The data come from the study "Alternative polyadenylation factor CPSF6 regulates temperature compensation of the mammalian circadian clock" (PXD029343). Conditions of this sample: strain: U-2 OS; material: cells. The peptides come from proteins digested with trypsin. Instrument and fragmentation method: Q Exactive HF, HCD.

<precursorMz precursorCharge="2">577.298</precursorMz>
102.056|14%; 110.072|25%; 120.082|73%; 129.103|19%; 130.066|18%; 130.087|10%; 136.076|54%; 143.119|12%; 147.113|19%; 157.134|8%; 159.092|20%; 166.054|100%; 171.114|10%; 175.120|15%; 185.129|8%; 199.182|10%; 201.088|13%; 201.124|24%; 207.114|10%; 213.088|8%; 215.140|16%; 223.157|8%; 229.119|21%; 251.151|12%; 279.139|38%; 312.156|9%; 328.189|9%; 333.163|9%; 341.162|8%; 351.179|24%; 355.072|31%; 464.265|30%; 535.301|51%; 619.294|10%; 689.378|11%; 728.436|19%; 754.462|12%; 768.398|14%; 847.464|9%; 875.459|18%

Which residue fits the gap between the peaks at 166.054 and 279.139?
Taking the difference yields 113.085, in agreement with leucine or isoleucine (L/I), residue mass 113.084.

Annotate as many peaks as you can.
{"y(1) +M[Oxidation]": 166.05, "y(2) +L": 279.14, "y(5) +PGW": 619.29, "b(3) +NVH": 351.18, "b(4) +L": 464.27, "b(5) +A": 535.30, "b(7) +PG": 689.38, "b(8) +W": 875.46, "y(1)-CH4SO": 102.06, "y(2)-CH4SO": 215.14, "a(8)": 847.46, "internal-LA-CO": 157.13, "internal-LA": 185.13, "internal-HL-CO": 223.16, "internal-HL": 251.15, "internal-PGW": 341.16, "Imm-H": 110.07, "Imm-W": 159.09}

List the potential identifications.
1. NVHLAPGWLM[Oxidation] | 99%

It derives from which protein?
Cytoplasmic dynein 1 heavy chain 1 (DYNC1H1, Q14204), residues 4098 to 4107.

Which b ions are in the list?
b3, b4, b5, b7 and b8.